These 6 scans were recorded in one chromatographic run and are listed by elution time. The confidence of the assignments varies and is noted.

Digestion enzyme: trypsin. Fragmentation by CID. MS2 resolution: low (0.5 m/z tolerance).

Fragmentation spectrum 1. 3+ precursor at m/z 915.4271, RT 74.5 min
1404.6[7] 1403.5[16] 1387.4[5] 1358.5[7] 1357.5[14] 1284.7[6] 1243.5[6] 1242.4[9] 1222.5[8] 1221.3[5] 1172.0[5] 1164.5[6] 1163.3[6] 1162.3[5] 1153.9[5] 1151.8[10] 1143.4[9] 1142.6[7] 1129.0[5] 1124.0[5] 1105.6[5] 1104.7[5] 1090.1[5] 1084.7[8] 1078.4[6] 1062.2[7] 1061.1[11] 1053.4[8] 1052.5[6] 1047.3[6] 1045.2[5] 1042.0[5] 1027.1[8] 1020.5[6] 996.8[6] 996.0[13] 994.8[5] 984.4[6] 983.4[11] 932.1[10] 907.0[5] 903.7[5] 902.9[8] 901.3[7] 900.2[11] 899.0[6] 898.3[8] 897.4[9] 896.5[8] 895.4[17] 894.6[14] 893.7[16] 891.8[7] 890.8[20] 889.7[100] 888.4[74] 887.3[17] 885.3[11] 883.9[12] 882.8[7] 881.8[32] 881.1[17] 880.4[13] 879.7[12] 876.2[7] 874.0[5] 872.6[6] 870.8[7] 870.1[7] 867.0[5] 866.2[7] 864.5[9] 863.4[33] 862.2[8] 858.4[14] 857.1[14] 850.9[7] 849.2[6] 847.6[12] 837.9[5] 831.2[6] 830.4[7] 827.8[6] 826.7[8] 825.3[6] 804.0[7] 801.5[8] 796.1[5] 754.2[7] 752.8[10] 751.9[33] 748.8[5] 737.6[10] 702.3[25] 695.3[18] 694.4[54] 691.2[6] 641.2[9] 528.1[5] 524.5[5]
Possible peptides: {"[+57.0215]-ILDELLQTC[+57.0215]VDPQDC[+57.0215]PVC[+57.0215]EVAGR": "uncertain", "ILD[+57.0215]ELLQTC[+57.0215]VDPQDC[+57.0215]PVC[+57.0215]EVAGR": "outside chance", "ILDE[+57.0215]LLQTC[+57.0215]VDPQDC[+57.0215]PVC[+57.0215]EVAGR": "outside chance"}
Same sequence; the site is what is uncertain.
Identified fragments (top candidate): b(5) (641.2), y(6) (691.2), y(12) 2+ (694.4), y(13) 2+ (751.9), y(14) 2+ (801.5), y(15) 2+ (881.8), y(8) (887.3), y(16) 2+ (932.1), b(8) (983.4), b(8) isotope (984.4), y(17) 2+ (996.0), y(9) (1047.3), y(18) 2+ (1052.5), b(9) (1143.4)

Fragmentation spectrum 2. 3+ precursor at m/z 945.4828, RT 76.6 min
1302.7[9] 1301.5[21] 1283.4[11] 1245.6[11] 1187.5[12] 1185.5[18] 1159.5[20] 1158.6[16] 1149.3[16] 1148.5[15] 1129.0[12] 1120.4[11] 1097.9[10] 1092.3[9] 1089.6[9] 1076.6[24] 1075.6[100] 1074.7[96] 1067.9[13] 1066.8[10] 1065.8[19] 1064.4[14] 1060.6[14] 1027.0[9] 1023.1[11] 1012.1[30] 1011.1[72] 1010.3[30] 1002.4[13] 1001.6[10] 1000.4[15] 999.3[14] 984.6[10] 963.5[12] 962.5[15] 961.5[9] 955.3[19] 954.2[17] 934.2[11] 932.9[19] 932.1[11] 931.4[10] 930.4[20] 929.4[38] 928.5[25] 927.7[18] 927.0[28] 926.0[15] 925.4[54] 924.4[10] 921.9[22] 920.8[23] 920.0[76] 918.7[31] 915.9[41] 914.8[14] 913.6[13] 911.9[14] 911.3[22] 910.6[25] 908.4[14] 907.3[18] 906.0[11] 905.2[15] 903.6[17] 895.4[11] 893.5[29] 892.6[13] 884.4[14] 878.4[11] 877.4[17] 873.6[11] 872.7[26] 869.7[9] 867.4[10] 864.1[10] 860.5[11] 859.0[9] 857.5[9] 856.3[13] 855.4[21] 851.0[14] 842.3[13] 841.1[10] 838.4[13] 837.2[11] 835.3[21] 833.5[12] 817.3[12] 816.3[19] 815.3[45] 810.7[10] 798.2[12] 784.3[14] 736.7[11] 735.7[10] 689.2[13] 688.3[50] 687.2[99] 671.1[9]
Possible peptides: {"[+57.0215]-NRQEGLMISASLLSEGYLQPAGDLSK": "outside chance", "NRQEGLM[+57.0215]ISASLLSEGYLQPAGDLSK": "outside chance"}
Same sequence; the site is what is uncertain.
Identified fragments (top candidate): y(7) (687.2), y(7) isotope (688.3), y(8) (815.3), y(8) isotope (816.3), y(18) 2+ (918.7), y(9) (928.5), b(8) (999.3), b(18) 2+ (1010.3), b(19) 2+ (1074.7), y(11) (1148.5), b(21) 2+ (1158.6)

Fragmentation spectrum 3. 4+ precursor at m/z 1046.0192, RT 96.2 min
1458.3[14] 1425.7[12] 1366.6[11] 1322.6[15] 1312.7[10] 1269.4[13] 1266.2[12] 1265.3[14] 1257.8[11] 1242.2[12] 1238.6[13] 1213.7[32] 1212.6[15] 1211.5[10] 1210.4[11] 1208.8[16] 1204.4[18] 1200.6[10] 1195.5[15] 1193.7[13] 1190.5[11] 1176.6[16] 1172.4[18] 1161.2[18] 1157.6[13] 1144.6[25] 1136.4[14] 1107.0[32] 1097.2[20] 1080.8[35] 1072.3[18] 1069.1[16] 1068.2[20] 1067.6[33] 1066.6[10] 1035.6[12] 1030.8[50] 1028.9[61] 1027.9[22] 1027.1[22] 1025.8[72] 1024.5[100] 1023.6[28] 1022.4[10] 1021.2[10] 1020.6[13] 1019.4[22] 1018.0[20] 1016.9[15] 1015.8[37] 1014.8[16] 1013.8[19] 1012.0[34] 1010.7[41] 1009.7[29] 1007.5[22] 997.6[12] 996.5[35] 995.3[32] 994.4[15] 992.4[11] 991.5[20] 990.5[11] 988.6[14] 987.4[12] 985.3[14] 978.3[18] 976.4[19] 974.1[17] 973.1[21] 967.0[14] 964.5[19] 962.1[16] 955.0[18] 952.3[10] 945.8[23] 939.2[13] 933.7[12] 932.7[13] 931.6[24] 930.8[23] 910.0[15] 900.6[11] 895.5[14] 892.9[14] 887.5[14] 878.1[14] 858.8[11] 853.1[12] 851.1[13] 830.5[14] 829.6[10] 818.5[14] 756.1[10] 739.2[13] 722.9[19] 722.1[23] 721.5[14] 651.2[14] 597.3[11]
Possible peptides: {"QNLLQAAGNVGQASGELLQQIGESDTDPHFQDVLM[+15.9949]QLAK at M+1": "uncertain", "QNLLQAAGNVGQ[+0.9840]ASGELLQQIGESDTDPHFQDVLM[+15.9949]QLAK": "outside chance", "QNLLQAAGN[+0.9840]VGQASGELLQQIGESDTDPHFQDVLM[+15.9949]QLAK": "outside chance", "QNLLQAAGNVGQASGELLQ[+0.9840]QIGESDTDPHFQDVLM[+15.9949]QLAK": "outside chance"}
Identified fragments (top candidate): b(5) (597.3), y(7) (818.5), y(27) 3+ (996.5), b(11) (1066.6), b(21) 2+ (1067.6), y(19) 2+ (1080.8), y(20) 2+ (1144.6), b(12)-H2O (1176.6), b(24) 2+ (1204.4), y(10) or y(21) 2+ (1208.8), y(22) 2+ (1265.3), y(26) 2+ (1458.3)

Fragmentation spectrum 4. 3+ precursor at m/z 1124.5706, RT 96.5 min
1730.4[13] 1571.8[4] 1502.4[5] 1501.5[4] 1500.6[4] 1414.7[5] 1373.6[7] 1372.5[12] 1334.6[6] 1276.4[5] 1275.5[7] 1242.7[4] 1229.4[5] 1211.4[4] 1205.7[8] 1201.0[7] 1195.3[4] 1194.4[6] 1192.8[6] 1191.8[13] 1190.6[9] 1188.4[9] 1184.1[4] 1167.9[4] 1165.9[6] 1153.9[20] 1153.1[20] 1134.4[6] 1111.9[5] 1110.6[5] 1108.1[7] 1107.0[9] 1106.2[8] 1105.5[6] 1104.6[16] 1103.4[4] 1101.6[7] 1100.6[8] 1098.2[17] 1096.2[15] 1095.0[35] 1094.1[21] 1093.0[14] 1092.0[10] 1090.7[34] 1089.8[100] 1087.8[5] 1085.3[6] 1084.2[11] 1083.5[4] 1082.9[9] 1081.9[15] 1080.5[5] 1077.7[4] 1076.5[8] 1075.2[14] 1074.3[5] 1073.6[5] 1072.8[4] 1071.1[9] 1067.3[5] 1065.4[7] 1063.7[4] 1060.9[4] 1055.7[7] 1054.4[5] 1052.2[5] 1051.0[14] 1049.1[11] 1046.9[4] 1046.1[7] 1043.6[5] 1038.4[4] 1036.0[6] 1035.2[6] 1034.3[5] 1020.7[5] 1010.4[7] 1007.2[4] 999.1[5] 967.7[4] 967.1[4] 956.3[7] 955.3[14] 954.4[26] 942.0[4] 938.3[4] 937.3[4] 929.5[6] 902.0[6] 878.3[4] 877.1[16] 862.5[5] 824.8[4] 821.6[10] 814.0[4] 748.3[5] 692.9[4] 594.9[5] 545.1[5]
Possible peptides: {"SGSISSTELQQALSQMGYNLSPQFTQLLVSR at M+1": "outside chance", "QLAYDGRDYIALNEDLKTWTAADMAALITK at M+1": "outside chance", "SGSISSTELQQ[+0.9840]ALSQMGYNLSPQFTQLLVSR": "outside chance"}
Identified fragments (top candidate): y(18) 2+ (1035.2), b(21) 2+ or y(19) 2+ (1092.0)

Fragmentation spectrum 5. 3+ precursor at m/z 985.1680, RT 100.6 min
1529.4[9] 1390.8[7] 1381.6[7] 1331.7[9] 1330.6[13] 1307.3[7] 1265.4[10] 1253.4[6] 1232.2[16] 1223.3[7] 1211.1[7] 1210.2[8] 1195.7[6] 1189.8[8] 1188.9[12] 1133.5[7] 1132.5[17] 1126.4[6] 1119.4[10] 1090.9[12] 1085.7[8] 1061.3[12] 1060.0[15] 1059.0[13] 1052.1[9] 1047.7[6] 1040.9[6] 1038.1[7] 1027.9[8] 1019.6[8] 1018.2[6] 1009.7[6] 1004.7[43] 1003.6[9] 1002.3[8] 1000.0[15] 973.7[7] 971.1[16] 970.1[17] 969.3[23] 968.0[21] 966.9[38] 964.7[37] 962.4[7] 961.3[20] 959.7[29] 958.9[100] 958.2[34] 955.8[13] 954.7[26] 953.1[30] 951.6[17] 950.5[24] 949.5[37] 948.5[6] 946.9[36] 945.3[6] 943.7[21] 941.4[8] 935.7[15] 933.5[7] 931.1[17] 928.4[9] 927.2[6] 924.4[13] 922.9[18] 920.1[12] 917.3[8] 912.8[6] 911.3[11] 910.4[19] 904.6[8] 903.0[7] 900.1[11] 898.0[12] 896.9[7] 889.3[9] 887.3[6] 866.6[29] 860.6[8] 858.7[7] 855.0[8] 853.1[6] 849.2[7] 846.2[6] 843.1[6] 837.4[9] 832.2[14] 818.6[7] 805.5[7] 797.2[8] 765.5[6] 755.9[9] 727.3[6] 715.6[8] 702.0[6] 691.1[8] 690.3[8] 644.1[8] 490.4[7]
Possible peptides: {"EAGLSNLFGESIDDPQESILFLSTLTR at M+1": "probable"}
Formula: C130H206N32O46
Bonds covered: 8 of 26
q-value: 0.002
Residues the ladder does not order: E1-F8, E10-S11, I12-I19, T24-R27
Identified fragments: y(4) (490.4), y(6) (690.3), b(8) (832.2), y(7) or b(16) 2+ (837.4), b(9) (889.3), y(16) 2+ (924.4), y(8)-NH3 (933.5), b(19) 2+ (1002.3), b(20) 2+ (1059.0), y(19) 2+ (1061.3), b(21) 2+ or y(10)-H2O (1132.5), b(22) 2+ (1188.9), b(23) 2+ (1232.2), y(12)-NH3 (1390.8)

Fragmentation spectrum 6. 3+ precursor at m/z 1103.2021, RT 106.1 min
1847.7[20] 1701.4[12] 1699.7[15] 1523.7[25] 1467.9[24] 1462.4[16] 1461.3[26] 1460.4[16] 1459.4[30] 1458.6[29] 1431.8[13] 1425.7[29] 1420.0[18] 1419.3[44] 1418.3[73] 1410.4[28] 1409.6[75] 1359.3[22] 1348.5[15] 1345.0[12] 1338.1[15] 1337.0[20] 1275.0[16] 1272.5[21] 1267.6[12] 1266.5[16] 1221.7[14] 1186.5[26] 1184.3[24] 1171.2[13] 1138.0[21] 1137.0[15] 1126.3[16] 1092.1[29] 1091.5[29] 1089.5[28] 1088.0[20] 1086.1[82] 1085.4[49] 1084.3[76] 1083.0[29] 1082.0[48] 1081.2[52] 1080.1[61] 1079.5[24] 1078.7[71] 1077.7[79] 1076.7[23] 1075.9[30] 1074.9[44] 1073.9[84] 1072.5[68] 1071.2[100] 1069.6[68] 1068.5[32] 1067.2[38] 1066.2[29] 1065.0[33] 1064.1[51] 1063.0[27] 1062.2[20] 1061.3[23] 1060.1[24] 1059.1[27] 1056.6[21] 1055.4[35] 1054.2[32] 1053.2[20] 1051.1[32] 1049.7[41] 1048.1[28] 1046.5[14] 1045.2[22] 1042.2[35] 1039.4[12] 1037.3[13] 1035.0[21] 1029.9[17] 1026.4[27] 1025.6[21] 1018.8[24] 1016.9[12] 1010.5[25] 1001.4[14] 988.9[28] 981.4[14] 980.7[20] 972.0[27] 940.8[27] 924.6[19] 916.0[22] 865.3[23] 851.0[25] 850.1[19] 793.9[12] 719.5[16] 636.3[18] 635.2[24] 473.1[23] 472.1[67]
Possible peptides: {"AFAGDIANQLATDAVQIFGGYGFNTEYPVEK at M+1": "uncertain", "AFAGDIANQLATDAVQ[+0.9840]IFGGYGFNTEYPVEK": "outside chance", "AFAGDIANQLATDAVQIFGGYGFN[+0.9840]TEYPVEK": "outside chance"}
Identified fragments (top candidate): y(4) (472.1), y(4) isotope (473.1), y(5) (635.2), b(16) 2+ (793.9), y(7) (865.3), b(10) (1001.4), y(18) 2+ (1010.5), b(11) (1072.5), b(24) 2+ (1221.7), b(25) 2+ (1272.5), b(26) 2+ (1337.0), b(27) 2+ (1418.3), b(15) (1458.6), b(15) isotope (1459.4)